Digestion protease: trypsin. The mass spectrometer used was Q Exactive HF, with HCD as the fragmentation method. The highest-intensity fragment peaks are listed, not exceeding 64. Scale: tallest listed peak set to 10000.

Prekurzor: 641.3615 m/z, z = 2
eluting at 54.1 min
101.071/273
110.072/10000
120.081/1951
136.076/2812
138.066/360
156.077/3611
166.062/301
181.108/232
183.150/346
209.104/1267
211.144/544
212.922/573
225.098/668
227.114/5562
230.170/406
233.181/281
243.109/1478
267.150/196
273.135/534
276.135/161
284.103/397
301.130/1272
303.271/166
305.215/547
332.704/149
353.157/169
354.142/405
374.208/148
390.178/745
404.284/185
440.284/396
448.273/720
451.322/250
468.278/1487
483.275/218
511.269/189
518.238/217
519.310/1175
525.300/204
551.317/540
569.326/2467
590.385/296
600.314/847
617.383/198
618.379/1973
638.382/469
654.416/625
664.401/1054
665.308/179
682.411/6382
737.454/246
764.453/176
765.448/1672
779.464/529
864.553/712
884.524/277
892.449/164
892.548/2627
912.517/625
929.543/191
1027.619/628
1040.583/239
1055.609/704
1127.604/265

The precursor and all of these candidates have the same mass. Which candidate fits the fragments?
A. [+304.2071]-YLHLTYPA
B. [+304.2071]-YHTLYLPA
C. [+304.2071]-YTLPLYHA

Answer: C
b and y ions matched to peaks: 1 for A, 1 for B and 9 for C.

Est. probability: 0.99
Annotation: imm H at 110.072; imm Y at 136.076; internal LP-CO at 183.150; y2-H2O at 209.104; internal LP at 211.144; y2 at 227.114; internal YH-CO at 273.135; internal YH at 301.130; intact tag at 305.215; internal PLY at 374.208; y3 at 390.178; a1 at 440.284; b1 at 468.278; internal PLYH at 511.269; b2-H2O at 551.317; b2 at 569.326; y5 at 600.314; a3 at 654.416; b3-H2O at 664.401; b3 at 682.411; b4 at 779.464; a5 at 864.553; b5 at 892.548; a6 at 1027.619; b6 at 1055.609